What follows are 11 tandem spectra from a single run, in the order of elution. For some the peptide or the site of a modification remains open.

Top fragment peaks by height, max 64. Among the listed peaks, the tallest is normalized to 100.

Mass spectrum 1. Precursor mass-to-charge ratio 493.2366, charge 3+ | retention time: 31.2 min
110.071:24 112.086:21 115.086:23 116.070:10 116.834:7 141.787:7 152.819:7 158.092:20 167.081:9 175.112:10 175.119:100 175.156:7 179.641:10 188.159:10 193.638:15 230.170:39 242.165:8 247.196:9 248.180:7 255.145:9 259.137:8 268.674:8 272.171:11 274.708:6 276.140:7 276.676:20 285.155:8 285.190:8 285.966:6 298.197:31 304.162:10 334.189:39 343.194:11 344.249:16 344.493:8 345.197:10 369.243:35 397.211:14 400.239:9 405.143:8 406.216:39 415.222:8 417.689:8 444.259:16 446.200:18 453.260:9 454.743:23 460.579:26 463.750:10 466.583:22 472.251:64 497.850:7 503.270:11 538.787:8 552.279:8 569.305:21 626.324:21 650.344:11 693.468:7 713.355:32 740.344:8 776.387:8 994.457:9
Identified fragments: 175.119 is y1 +R, 304.162 is y2 +E, 472.251 is y4 +PA, 569.305 is y5 +P, 285.155 is y5²⁺, 626.324 is y6 +G, 713.355 is y7 +S, 193.638 is b1²⁺ +[+229.1629]-R, 242.165 is b2²⁺ +P, 158.092 is y1-NH3, 552.279 is y5-NH3, 994.457 is y10-H3PO4, 276.676 is b3-H3PO4²⁺, 334.189 is b4-H3PO4²⁺, 417.689 is b5-H2O²⁺, 406.216 is b6-H3PO4²⁺, 446.200 is b6-H2O²⁺, 454.743 is b7-H3PO4²⁺, 503.270 is b8-H3PO4²⁺, 538.787 is b9-H3PO4²⁺, 460.579 is p-H3PO4³⁺, 112.086 is Imm-R-NH3, 230.170 is cleaved tag
Possible identities:
1) [+229.1629]-RPS[+79.9663]DSGPPAER (confidence 99%)

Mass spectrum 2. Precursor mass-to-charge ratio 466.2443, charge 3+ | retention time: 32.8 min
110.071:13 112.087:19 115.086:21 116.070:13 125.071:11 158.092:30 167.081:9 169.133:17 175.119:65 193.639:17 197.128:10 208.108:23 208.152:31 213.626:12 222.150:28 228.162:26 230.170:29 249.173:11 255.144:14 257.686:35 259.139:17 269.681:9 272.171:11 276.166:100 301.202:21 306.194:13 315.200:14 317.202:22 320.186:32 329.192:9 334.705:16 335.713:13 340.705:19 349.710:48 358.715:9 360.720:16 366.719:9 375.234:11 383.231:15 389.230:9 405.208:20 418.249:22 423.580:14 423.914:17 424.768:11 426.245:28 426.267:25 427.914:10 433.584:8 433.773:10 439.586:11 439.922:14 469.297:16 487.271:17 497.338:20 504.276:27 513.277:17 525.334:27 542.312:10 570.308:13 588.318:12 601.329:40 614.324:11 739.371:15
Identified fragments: 175.119 is y1 +R, 276.166 is y2 +T, 405.208 is y3 +E, 504.276 is y4 +V, 601.329 is y5 +P, 193.639 is b1²⁺ +[+229.1629]-R, 222.150 is b2²⁺ +G, 315.200 is b4²⁺ +VS, 158.092 is y1-NH3, 259.139 is y2-NH3, 426.267 is b2-NH3, 525.334 is b3-NH3, 306.194 is b4-H2O²⁺, 349.710 is b5-H3PO4²⁺, 433.584 is p-H3PO4³⁺, 112.087 is Imm-R-NH3, 230.170 is cleaved tag
Possible identities:
1) [+229.1629]-RGVSS[+79.9663]PVETR (confidence 85%)
2) [+229.1629]-RGVS[+79.9663]SPVETR (confidence 15%)

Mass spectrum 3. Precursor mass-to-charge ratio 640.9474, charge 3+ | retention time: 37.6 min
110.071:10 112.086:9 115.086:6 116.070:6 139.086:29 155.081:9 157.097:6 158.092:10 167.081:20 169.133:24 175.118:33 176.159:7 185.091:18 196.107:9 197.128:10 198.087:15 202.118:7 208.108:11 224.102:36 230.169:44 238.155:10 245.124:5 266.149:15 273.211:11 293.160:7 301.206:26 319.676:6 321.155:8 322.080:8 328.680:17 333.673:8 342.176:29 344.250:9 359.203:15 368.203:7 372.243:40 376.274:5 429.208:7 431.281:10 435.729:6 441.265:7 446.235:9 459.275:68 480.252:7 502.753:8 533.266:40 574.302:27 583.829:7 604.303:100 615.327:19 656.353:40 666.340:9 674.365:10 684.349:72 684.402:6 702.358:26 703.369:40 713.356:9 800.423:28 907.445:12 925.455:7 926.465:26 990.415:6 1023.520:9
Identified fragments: 175.118 is y1 +R, 359.203 is y3 +PS, 446.235 is y4 +S, 533.266 is y5 +S, 604.303 is y6 +A, 703.369 is y7 +V, 800.423 is y8 +P, 301.206 is b1 +[+229.1629]-A, 372.243 is b2 +A, 459.275 is b3 +S, 158.092 is y1-NH3, 245.124 is y2-NH3, 342.176 is y3-NH3, 429.208 is y4-NH3, 926.465 is y10-H3PO4, 1023.520 is y11-H3PO4, 441.265 is b3-H2O, 615.327 is b5-H2O, 702.358 is b6-H3PO4, 273.211 is a1, 344.250 is a2, 431.281 is a3, 155.081 is int(PG), 157.097 is int(SP-CO), 167.081 is int(SP-H2O), 169.133 is int(PV-CO), 185.091 is int(SP), 197.128 is int(PV), 322.080 is int(S[+79.9663]PG), 112.086 is Imm-R-NH3, 230.169 is cleaved tag
Possible identities:
1) [+229.1629]-AASSSS[+79.9663]PGS[+79.9663]PVASSPSR (confidence 50%)
2) [+229.1629]-AASSS[+79.9663]SPGS[+79.9663]PVASSPSR (confidence 25%)
3) [+229.1629]-AASS[+79.9663]SSPGS[+79.9663]PVASSPSR (confidence 20%)

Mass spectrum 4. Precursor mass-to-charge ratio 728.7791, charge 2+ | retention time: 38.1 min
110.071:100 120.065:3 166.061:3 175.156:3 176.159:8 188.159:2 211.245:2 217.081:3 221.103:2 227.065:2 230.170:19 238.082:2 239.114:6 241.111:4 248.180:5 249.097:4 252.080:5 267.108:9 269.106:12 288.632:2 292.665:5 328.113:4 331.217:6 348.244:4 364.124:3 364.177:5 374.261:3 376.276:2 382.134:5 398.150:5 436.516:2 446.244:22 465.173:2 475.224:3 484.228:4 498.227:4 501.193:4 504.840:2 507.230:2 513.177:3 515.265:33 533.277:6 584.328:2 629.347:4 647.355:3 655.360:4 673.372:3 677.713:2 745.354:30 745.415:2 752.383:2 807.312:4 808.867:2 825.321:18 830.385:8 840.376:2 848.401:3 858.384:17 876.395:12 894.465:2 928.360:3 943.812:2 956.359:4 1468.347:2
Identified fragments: 120.065 is y1 +T, 501.193 is y4 +HED, 331.217 is b1 +[+229.1629]-T, 446.244 is b2 +D, 825.321 is b5 +S[+79.9663]PD, 956.359 is b6 +M, 217.081 is y2-H2O, 515.265 is b3-H3PO4, 807.312 is b5-H2O, 858.384 is b6-H3PO4, 498.227 is b7-H3PO4²⁺, 928.360 is a6, 239.114 is int(HE-CO), 241.111 is int(MH-CO), 249.097 is int(HE-H2O), 267.108 is int(HE), 269.106 is int(MH), 364.124 is int(HED-H2O), 382.134 is int(HED), 398.150 is int(MHE), 513.177 is int(DMHE), 110.071 is Imm-H, 230.170 is cleaved tag
Possible identities:
1) [+229.1629]-TDS[+79.9663]PDMHEDT (confidence 99%)

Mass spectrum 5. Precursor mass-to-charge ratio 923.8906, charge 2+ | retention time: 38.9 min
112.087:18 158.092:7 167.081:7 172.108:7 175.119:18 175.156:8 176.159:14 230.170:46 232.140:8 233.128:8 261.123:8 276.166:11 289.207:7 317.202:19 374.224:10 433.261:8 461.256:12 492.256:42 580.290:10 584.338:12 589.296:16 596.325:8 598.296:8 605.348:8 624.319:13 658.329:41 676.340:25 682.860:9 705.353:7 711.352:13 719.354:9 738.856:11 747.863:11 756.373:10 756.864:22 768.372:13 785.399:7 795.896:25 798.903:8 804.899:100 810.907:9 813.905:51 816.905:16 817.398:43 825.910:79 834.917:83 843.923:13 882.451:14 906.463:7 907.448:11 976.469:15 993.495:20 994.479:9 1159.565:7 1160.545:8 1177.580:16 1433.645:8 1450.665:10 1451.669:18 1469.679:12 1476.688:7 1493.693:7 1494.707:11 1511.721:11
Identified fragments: 175.119 is y1 +R, 232.140 is y2 +G, 492.256 is y4 +PY, 317.202 is b1 +[+229.1629]-S, 374.224 is b2 +G, 461.256 is b3 +S, 624.319 is b4 +Y, 711.352 is b5 +S, 768.372 is b6 +G, 158.092 is y1-NH3, 658.329 is y6-H3PO4, 906.463 is b7-H2O, 907.448 is b7-NH3, 993.495 is b8-H3PO4, 289.207 is a1, 433.261 is a3, 596.325 is a4, 112.087 is Imm-R-NH3, 230.170 is cleaved tag
Possible identities:
1) [+229.1629]-SGSYSGRS[+79.9663]PS[+79.9663]PYGR (confidence 99%)

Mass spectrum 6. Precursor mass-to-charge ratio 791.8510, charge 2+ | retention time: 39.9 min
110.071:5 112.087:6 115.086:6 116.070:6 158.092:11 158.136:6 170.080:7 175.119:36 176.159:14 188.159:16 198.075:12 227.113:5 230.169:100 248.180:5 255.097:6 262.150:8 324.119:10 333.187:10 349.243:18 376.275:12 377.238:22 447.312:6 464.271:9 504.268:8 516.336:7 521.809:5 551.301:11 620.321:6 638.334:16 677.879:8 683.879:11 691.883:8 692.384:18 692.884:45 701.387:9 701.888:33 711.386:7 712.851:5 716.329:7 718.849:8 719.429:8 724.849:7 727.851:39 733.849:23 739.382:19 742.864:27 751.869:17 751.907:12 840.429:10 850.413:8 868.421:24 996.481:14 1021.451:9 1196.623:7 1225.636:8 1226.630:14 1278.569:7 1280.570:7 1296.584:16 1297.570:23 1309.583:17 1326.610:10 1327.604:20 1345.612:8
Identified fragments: 175.119 is y1 +R, 262.150 is y2 +S, 333.187 is y3 +A, 377.238 is b1 +[+229.1629]-F, 464.271 is b2 +S, 551.301 is b3 +S, 638.334 is b4 +S, 739.382 is b5 +T, 868.421 is b6 +E, 996.481 is b7 +Q, 158.092 is y1-NH3, 1021.451 is y10-H3PO4, 620.321 is b4-H2O, 850.413 is b6-H2O, 349.243 is a1, 711.386 is a5, 840.429 is a6, 742.864 is p-H3PO4²⁺, 112.087 is Imm-R-NH3, 230.169 is cleaved tag
Possible identities:
1) [+229.1629]-FSSSTEQSS[+79.9663]ASR (confidence 65%)
2) [+229.1629]-FSSSTEQS[+79.9663]SASR (confidence 30%)

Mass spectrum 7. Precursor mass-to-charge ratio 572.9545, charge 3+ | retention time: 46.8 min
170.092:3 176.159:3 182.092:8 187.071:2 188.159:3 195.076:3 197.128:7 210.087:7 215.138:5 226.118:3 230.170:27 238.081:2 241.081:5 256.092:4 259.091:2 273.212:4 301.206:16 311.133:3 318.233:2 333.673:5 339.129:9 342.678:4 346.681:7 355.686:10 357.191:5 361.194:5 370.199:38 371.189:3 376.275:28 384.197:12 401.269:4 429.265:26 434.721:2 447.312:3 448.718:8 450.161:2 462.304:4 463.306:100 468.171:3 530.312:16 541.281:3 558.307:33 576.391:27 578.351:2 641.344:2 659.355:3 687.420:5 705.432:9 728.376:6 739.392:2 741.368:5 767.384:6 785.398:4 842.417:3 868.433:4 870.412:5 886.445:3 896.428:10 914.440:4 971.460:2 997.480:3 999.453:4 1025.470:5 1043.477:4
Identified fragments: 376.275 is y1 +K[+229.1629], 463.306 is y2 +S, 576.391 is y3 +I, 705.432 is y4 +E, 301.206 is b1 +[+229.1629]-A, 429.265 is b2 +Q, 558.307 is b3 +E, 659.355 is b4 +T, 687.420 is y4-H2O, 541.281 is b3-NH3, 641.344 is b4-H2O, 728.376 is b5-H3PO4, 785.398 is b6-H3PO4, 914.440 is b7-H3PO4, 1043.477 is b8-H3PO4, 273.212 is a1, 401.269 is a2, 530.312 is a3, 187.071 is int(GE), 241.081 is int(EE-H2O), 259.091 is int(EE), 230.170 is cleaved tag
Possible identities:
1) [+229.1629]-AQETS[+79.9663]GEEISK[+229.1629] (confidence 95%)

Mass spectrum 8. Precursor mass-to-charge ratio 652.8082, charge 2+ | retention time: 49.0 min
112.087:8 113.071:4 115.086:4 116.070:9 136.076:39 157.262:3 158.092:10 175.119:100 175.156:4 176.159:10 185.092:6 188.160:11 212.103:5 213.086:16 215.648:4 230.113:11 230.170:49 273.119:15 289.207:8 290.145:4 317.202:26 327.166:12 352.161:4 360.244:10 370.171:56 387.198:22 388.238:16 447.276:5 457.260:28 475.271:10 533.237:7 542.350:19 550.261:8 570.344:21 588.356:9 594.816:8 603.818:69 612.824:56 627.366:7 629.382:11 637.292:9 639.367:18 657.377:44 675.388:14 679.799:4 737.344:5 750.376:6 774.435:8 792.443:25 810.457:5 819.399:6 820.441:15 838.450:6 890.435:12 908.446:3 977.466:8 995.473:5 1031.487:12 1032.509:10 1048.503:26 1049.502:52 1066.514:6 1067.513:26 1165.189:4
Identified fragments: 175.119 is y1 +R, 290.145 is y2 +D, 387.198 is y3 +P, 550.261 is y4 +Y, 637.292 is y5 +S, 750.376 is y6 +L, 317.202 is b1 +[+229.1629]-S, 388.238 is b2 +A, 158.092 is y1-NH3, 273.119 is y2-NH3, 370.171 is y3-NH3, 533.237 is y4-NH3, 819.399 is y7-H3PO4, 890.435 is y8-H3PO4, 457.260 is b3-H3PO4, 570.344 is b4-H3PO4, 657.377 is b5-H3PO4, 737.344 is b5-H2O, 820.441 is b6-H3PO4, 1032.509 is b8-H3PO4, 289.207 is a1, 360.244 is a2, 603.818 is p-H3PO4²⁺, 185.092 is int(PD-CO), 213.086 is int(PD), 112.087 is Imm-R-NH3, 136.076 is Imm-Y, 230.170 is cleaved tag
Possible identities:
1) [+229.1629]-SAS[+79.9663]LSYPDR (confidence 95%)

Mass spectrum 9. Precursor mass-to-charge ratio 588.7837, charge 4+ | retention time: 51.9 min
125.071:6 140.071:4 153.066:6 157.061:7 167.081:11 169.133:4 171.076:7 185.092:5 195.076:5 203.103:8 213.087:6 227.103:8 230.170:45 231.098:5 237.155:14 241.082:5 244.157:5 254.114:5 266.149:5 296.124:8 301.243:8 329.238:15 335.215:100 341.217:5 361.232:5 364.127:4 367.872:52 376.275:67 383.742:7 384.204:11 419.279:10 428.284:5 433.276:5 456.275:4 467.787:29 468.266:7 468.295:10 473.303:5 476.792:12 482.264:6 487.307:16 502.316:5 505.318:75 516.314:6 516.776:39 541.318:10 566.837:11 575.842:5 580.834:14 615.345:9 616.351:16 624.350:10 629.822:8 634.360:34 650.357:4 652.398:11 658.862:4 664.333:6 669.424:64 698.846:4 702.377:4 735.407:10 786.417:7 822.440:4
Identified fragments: 376.275 is y1 +K[+229.1629], 505.318 is y2 +E, 634.360 is y3 +E, 735.407 is y4 +T, 822.440 is y5 +S, 473.303 is b2 +[+229.1629]-SR, 237.155 is b2²⁺, 384.204 is b4²⁺ +LT[+79.9663], 482.264 is b6²⁺ +PV, 487.307 is y2-H2O, 244.157 is y2-H2O²⁺, 616.351 is y3-H2O, 456.275 is b2-NH3, 669.424 is b4-H3PO4, 335.215 is b4-H3PO4²⁺, 383.742 is b5-H3PO4²⁺, 433.276 is b6-H3PO4²⁺, 516.776 is b7-H3PO4²⁺, 629.822 is b9-H3PO4²⁺, 203.103 is int(TE-CO), 213.087 is int(TE-H2O), 227.103 is int(PE), 231.098 is int(TE), 364.127 is int(PVS[+79.9663]), 230.170 is cleaved tag
Possible identities:
1) [+229.1629]-SRLT[+79.9663]PVS[+79.9663]PESSSTEEK[+229.1629] (confidence 98%)

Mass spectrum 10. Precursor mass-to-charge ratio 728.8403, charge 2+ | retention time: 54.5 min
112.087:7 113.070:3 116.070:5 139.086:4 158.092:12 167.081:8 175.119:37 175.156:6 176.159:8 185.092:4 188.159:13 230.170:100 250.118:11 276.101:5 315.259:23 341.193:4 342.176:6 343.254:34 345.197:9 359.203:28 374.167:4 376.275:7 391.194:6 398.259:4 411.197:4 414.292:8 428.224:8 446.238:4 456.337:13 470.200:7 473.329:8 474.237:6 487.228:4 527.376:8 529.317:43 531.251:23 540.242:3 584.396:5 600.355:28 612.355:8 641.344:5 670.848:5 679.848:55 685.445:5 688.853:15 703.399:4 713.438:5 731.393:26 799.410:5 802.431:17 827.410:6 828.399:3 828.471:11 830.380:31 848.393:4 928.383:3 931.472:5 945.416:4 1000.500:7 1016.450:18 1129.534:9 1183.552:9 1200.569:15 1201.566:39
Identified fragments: 175.119 is y1 +R, 359.203 is y3 +PS, 343.254 is b1 +[+229.1629]-L, 414.292 is b2 +A, 529.317 is b3 +D, 600.355 is b4 +A, 731.393 is b5 +M, 802.431 is b6 +A, 931.472 is b7 +E, 158.092 is y1-NH3, 341.193 is y3-H2O, 342.176 is y3-NH3, 428.224 is y4-H3PO4, 830.380 is y8-H3PO4, 945.416 is y9-H3PO4, 1016.450 is y10-H3PO4, 1000.500 is b8-H3PO4, 315.259 is a1, 703.399 is a5, 679.848 is p-H3PO4²⁺, 167.081 is int(PS-H2O), 185.092 is int(PS), 112.087 is Imm-R-NH3, 230.170 is cleaved tag
Possible identities:
1) [+229.1629]-LADAMAES[+79.9663]PSR (confidence 99%)

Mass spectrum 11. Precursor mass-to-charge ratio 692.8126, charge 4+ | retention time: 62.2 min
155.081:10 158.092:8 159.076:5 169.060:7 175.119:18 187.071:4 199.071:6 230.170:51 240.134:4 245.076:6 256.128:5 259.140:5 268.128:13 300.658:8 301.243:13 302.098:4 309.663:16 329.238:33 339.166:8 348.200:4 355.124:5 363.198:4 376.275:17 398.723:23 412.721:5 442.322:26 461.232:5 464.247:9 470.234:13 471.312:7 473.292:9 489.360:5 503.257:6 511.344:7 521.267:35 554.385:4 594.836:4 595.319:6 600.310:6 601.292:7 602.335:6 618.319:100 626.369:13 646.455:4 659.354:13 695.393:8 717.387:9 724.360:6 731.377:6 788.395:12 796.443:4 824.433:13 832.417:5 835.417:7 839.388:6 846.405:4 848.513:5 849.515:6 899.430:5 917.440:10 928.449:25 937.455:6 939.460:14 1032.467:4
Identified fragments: 175.119 is y1 +R, 363.198 is y3 +ST, 464.247 is y4 +T, 521.267 is y5 +G, 618.319 is y6 +P, 309.663 is y6²⁺, 717.387 is y7 +V, 832.417 is y8 +D, 329.238 is b1 +[+229.1629]-V, 442.322 is b2 +L, 158.092 is y1-NH3, 259.140 is y2-NH3, 503.257 is y5-H2O, 600.310 is y6-H2O, 601.292 is y6-NH3, 300.658 is y6-H2O²⁺, 511.344 is b3-H3PO4, 626.369 is b4-H3PO4, 301.243 is a1, 155.081 is int(PG), 159.076 is int(GT), 187.071 is int(DA), 245.076 is int(ED), 256.128 is int(PGT), 302.098 is int(DAD), 473.292 is int(K[+229.1629]D), 602.335 is int(EK[+229.1629]D), 659.354 is int(K[+229.1629]DAD), 731.377 is int(DEEK[+229.1629]), 230.170 is cleaved tag
Possible identities:
1) [+229.1629]-VLS[+79.9663]DS[+79.9663]EDEEK[+229.1629]DADVPGTSTR (confidence 99%)

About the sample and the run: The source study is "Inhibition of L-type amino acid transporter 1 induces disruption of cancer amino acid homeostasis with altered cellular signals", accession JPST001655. Origin (species): Homo sapiens. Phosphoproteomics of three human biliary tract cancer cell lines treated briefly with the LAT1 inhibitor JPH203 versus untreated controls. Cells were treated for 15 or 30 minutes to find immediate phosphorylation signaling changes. Experimental condition: material: biliary tract cancer cells; strain: KKU-100; time: 30 min; extract: Fe(III)-IMAC phosphopeptide enrichment. The protein sample was treated with trypsin for digestion. Data acquired on Q Exactive.